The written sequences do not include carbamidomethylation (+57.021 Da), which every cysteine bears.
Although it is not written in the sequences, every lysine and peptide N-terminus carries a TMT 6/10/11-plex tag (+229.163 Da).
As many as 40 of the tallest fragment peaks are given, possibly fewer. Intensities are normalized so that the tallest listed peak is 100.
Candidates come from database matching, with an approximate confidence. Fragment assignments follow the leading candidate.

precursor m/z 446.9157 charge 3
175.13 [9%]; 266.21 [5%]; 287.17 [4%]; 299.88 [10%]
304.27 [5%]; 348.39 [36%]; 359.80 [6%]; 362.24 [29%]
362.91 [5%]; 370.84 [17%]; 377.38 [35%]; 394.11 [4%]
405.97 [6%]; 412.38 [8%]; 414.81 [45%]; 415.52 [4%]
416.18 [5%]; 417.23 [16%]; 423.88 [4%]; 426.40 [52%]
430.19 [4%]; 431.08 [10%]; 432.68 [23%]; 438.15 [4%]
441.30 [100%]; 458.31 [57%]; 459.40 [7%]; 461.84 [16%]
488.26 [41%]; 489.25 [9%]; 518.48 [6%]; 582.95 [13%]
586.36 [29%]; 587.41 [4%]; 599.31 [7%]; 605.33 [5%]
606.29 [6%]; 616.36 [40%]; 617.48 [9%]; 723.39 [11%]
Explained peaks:
  175.13 y(1)
  304.27 y(2)
  417.23 y(3)
  488.26 y(4)
  616.36 y(5)
  377.38 y(6)(2+)
  405.97 y(7)(2+)
  458.31 b(2)
  586.36 b(4)
  723.39 b(5)
  362.24 b(5)(2+)
  426.40 b(6)(2+)
  461.84 b(7)(2+)
  518.48 b(8)(2+)
  582.95 b(9)(2+)
  287.17 y(2)-NH3
  599.31 y(5)-NH3
  299.88 y(5)-H2O(2+)
  432.68 y(8)-NH3(2+) or y(8)-H2O(2+)
  459.40 b(2) iso1
  489.25 y(4) iso1
  587.41 b(4) iso1
  617.48 y(5) iso1
ID: LDAGHQAIER (prob. 99%)
Formula: C54[13C]4H96N17[15N]O18; Calculated mass: 1337.7255 Da; Mass error: -0.1 ppm; Matched intensity: 62%; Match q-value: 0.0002; From protein: Pentatricopeptide repeat domain-containing protein 1 (PAPYR_2893, A0ABQ8UNC0)

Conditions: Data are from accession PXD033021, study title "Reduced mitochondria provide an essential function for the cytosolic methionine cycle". The sample material stems from Paratrimastix pyriformis. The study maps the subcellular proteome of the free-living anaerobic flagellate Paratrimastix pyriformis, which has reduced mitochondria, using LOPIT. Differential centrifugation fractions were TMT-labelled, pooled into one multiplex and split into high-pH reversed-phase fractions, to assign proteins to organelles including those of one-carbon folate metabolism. Experimental condition: material: cells; tmt channels: differential centrifugation subcellular fractions (LOPIT). For digestion, trypsin was used. Instrument used: Orbitrap Fusion. Fragmentation used: CID. Fragment masses are of low resolution, good to about 0.5 m/z.